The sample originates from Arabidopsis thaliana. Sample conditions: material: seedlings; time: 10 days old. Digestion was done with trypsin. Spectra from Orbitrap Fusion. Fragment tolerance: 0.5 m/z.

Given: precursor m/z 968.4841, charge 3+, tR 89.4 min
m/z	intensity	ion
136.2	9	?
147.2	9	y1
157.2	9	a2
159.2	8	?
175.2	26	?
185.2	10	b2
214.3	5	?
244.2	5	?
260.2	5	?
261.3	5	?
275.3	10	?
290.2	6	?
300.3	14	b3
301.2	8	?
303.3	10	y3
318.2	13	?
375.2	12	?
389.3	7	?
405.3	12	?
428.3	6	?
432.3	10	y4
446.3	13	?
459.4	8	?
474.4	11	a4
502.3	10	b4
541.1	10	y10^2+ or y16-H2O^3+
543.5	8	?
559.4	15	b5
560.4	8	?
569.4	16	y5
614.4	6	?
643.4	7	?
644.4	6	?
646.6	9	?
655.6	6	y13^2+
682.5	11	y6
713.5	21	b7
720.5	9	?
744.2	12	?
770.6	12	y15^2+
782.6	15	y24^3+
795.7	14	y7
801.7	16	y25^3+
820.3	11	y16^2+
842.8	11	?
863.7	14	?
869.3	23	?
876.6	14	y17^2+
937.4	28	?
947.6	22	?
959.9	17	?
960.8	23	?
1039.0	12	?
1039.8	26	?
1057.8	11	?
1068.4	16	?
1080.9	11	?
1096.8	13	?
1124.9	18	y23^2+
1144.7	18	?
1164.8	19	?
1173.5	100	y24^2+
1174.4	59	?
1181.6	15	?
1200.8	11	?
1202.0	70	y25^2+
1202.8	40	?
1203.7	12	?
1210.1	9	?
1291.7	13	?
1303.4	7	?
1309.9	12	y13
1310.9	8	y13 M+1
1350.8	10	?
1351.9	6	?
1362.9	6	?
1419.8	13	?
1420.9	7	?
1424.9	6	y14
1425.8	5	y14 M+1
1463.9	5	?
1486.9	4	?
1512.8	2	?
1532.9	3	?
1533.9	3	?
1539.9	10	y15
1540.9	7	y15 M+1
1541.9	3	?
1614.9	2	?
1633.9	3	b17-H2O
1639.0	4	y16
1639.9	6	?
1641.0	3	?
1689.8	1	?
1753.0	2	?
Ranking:
#1 ALDW[+15.9949]GPGGGPDLIVDDGGDATLLIHEGVK (prob. 90%)
Elemental formula: C128H199N33O44
Calculated monoisotopic mass: 2902.4349 Da
Precursor error: -1.5 ppm
Backbone bonds with an ion: 17 of 28
Neutral mass: 2902.430 Da